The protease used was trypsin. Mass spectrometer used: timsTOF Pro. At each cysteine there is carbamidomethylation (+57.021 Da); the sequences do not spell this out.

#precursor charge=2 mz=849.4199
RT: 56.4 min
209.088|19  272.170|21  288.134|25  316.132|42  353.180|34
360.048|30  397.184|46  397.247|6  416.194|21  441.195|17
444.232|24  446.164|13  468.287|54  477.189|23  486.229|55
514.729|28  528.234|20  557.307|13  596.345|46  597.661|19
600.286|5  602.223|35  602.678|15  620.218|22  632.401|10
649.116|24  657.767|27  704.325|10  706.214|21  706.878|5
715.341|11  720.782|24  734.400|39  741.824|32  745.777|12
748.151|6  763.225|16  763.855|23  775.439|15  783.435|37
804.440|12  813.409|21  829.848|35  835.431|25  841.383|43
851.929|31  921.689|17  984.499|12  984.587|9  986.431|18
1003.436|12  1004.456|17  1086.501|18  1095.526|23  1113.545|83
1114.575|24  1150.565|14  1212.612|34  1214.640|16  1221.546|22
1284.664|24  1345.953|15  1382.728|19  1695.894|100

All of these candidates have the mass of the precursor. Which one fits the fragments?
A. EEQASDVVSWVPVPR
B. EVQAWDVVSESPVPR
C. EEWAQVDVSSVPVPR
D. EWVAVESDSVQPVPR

Option: D; peptide: EWVAVESDSVQPVPR.

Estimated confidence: 0.99
Assigned peaks: 272.170 [y2]; 288.134 [a2]; 316.132 [b2]; 397.184 [b3-H2O]; 468.287 [y4]; 486.229 [b4]; 596.345 [y5]; 984.499 [y9]; 1003.436 [b9]; 1095.526 [y10-H2O]; 1113.545 [y10]; 1212.612 [y11]; 1382.728 [y13]